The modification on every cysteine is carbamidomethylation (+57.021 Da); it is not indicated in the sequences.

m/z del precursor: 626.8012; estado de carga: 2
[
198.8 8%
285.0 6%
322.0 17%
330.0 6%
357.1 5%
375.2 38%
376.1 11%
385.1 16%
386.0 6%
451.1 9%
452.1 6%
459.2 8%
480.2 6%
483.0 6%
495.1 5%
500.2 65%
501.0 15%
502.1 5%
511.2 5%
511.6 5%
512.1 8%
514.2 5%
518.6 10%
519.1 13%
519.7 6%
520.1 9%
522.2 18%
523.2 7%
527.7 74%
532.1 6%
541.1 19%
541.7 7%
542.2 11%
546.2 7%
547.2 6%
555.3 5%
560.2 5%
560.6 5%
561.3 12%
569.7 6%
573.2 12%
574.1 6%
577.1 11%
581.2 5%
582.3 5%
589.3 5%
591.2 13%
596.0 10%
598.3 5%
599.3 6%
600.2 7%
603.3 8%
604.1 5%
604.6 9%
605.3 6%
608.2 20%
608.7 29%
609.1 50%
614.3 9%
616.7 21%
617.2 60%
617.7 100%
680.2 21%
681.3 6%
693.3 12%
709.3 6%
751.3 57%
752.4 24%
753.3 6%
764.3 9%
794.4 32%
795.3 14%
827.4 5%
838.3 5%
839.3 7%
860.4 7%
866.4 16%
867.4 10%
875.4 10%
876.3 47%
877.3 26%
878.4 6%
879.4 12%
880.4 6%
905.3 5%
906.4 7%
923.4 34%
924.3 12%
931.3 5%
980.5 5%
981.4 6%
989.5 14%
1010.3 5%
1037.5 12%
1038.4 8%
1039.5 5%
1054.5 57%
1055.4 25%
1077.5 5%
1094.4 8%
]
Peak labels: y2 +FR (322.0), y3 +E (451.1), y4 +A (522.2), y6 +GT (680.2), y7 +N (794.4), y8 +E (923.4), y9 +M (1054.5), y9(2+) (527.7), b4 (459.2), b5 +N (573.2), b9 (931.3), y5-H2O (605.3), y8-H2O (905.3), y8-NH3 (906.4), b5-H2O (555.3), precursor-H2O(2+) (617.7), y4 M+1 (523.2), b5 M+1 (574.1), y6 M+1 (681.3), y7 M+1 (795.3), y8 M+1 (924.3), y9 M+1 (1055.4)
Peptide candidates:
1. VVMENGTAEFR (very strong)
PTMs: none
Formula: C53H85N15O18S
Monoisotopic mass: 1251.5918 Da
Precursor mass error: -3.1 ppm
Explained intensity: 33%
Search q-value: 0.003
Observed mass: 1251.588 Da
Order taken from the database: G6-T7, F10-R11

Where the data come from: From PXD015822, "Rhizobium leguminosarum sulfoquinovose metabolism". Source species: Rhizobium cf. leguminosarum. Sample details: material: whole cell lysate; treatment: sulfoquinovose. Digestion protease: trypsin. For these measurements the instrument was LTQ Orbitrap Elite and fragmentation was done by CID. Fragments were measured at unit resolution, so match them within 0.5 m/z.